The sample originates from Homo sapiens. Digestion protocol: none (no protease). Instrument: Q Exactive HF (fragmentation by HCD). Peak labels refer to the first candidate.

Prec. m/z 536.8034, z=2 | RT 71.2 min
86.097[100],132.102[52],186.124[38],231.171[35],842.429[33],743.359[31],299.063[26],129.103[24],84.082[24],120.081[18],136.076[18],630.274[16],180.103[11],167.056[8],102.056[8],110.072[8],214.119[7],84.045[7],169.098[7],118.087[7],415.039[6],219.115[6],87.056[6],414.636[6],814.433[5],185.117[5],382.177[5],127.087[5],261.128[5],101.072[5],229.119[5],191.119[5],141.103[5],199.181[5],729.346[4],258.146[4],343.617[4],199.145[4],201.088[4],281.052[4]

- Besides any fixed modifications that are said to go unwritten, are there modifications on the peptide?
  No modifications to list.

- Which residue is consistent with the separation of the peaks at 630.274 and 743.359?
  A residue mass of 113.084, that of leucine or isoleucine (L/I), matches the observed gap of 113.085.

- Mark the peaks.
  132.102 is y(1), 231.171 is y(2), 258.146 is b(2), 630.274 is b(5), 743.359 is b(6), 842.429 is b(7), 814.433 is a(7), 199.145 is internal-VV, 229.119 is internal-DI, 84.045 is immonium E-H2O, 84.082 is immonium K-NH3, 86.097 is immonium L/I, 101.072 is immonium Q, 102.056 is immonium E

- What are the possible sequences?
  KEQEDIVVL
Posterior probability: 99%
Also possible: none in contention

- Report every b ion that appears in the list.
  b2, b5, b6 and b7.

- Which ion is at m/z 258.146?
  m/z 258.146 represents b(2), namely the first 2 residues (KE), charge 1+.